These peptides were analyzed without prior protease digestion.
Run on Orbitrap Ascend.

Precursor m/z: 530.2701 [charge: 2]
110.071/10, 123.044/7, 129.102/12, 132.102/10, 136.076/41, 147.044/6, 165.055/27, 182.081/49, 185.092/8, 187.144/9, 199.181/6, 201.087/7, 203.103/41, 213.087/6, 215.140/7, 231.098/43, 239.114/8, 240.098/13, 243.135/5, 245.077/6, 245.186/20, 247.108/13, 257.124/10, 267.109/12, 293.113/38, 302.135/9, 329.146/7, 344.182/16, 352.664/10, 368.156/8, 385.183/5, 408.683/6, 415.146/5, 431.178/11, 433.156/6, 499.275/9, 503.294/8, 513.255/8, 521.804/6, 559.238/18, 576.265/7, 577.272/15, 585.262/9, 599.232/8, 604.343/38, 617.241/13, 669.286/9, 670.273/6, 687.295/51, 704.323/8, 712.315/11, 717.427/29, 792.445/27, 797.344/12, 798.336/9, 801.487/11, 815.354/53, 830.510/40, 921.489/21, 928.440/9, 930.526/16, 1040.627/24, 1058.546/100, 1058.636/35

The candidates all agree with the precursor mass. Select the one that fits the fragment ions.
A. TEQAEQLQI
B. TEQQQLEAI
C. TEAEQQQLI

Best fit: C
Matched b and y ions stand at 5 for A, 3 for B and 9 for C.

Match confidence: 99%
Fragment matches:
y1 132.10
a2 203.10
b2-H2O 213.09
b2 231.10
y2 245.19
b3 302.14
internal AEQ 329.15
internal QQQ 385.18
b4 431.18
b5 559.24
b6-H2O 669.29
b6-NH3 670.27
b6 687.30
b7-H2O 797.34
b7 815.35
b8 928.44